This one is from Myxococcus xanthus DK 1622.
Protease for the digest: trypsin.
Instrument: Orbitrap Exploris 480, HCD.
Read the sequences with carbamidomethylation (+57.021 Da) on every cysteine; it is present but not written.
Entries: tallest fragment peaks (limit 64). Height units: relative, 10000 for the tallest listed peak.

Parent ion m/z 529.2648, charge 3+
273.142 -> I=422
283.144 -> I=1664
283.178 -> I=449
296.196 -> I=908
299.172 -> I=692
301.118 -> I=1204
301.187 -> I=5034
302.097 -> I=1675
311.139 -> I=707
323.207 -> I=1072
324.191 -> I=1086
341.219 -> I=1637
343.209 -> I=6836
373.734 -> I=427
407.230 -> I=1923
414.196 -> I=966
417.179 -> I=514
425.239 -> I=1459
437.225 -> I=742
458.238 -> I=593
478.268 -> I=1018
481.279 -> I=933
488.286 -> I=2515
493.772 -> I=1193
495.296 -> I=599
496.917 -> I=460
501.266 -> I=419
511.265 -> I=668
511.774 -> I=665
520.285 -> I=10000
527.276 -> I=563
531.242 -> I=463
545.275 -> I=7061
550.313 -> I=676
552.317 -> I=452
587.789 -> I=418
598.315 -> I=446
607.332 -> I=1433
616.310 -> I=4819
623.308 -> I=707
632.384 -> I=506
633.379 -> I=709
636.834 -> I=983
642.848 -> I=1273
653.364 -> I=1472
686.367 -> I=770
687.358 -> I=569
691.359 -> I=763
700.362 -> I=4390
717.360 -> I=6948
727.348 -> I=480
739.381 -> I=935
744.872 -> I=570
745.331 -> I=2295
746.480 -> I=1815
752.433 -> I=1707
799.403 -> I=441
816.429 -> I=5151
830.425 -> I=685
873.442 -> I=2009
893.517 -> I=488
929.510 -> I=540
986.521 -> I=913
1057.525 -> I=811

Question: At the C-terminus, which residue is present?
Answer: R = arginine.

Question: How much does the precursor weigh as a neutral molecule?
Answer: Neutral mass: 1584.773 Da; formula: (m/z − 1.00728) × 3.

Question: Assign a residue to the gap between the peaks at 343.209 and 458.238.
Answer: The difference is 115.029, which corresponds to aspartate (D), residue mass 115.027.

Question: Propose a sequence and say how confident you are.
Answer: DADANLLKEGTDPAR (confidence 0.99)

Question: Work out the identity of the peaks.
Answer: 343.209 -> y3, 458.238 -> y4, 616.310 -> y6, 873.442 -> y8, 437.225 -> y8++, 986.521 -> y9, 493.772 -> y9++, 550.313 -> y10++, 607.332 -> y11++, 642.848 -> y12++, 700.362 -> y13++, 302.097 -> b3, 727.348 -> y7-H2O, 598.315 -> y11-H2O++, 691.359 -> y13-H2O++, 299.172 -> int ANL, 414.196 -> int DANL
Likely interfering peptide: QLVTAPM[Oxidation]PGK, 2+, precursor 529.29. Ions: 301.187 -> y3, 341.219 -> b3, 545.275 -> y5, 717.360 -> y7, 816.429 -> y8, 929.510 -> y9